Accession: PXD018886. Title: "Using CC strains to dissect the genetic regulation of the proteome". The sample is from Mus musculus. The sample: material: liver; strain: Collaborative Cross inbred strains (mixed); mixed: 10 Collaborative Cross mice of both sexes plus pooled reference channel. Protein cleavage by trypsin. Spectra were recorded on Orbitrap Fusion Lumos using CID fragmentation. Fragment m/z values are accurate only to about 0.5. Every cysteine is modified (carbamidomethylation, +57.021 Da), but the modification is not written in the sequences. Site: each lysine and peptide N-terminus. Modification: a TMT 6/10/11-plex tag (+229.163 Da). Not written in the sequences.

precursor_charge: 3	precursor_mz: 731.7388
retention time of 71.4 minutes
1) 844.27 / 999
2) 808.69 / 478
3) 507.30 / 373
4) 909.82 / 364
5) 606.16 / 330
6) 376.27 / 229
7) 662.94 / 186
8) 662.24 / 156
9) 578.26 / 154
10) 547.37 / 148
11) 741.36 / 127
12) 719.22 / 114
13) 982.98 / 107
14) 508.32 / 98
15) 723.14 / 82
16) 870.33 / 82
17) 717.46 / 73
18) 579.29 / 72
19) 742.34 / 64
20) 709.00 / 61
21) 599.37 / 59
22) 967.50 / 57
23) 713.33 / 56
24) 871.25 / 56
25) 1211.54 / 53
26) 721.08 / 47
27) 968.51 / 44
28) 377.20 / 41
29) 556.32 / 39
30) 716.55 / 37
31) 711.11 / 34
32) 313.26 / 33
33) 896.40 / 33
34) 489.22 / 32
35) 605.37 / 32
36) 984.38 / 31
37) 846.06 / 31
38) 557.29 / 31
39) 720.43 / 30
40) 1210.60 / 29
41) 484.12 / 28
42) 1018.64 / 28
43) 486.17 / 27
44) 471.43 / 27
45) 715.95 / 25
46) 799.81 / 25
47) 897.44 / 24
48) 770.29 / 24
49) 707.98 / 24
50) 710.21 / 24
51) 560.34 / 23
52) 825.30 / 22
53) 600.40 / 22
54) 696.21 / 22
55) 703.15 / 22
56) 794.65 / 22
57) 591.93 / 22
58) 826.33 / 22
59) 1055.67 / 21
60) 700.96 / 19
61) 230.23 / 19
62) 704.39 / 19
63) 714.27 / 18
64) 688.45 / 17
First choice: LQQPEAASGVLEYAMK (confidence 99%)
Calculated mass: 2192.1917 Da; Explained intensity: 73%; Cleavages seen: 10 of 15; Source protein: Serine/threonine-protein kinase mTOR (Mtor, Q9JLN9); Organism: Mus musculus; Measured neutral mass: 2192.195 Da; Order not shown by the fragments: L1-Q3, P4-A6, S8-G9
Fragment annotation: 376.27 -> y1 | 377.20 -> y1 isotope | 489.22 -> y2-H2O | 507.30 -> y2 | 508.32 -> y2 isotope | 547.37 -> b9-H2O²⁺ | 556.32 -> b9²⁺ | 560.34 -> y3-H2O | 578.26 -> y3 | 579.29 -> y3 isotope | 599.37 -> b3 | 600.40 -> b3 isotope | 606.16 -> b10²⁺ | 662.24 -> b11²⁺ | 741.36 -> y4 | 742.34 -> y4 isotope | 808.69 -> b13²⁺ | 844.27 -> b14²⁺ | 870.33 -> y5 | 871.25 -> y5 isotope | 896.40 -> b6 | 897.44 -> b6 isotope | 909.82 -> b15²⁺ | 967.50 -> b7 | 968.51 -> b7 isotope | 1210.60 -> b10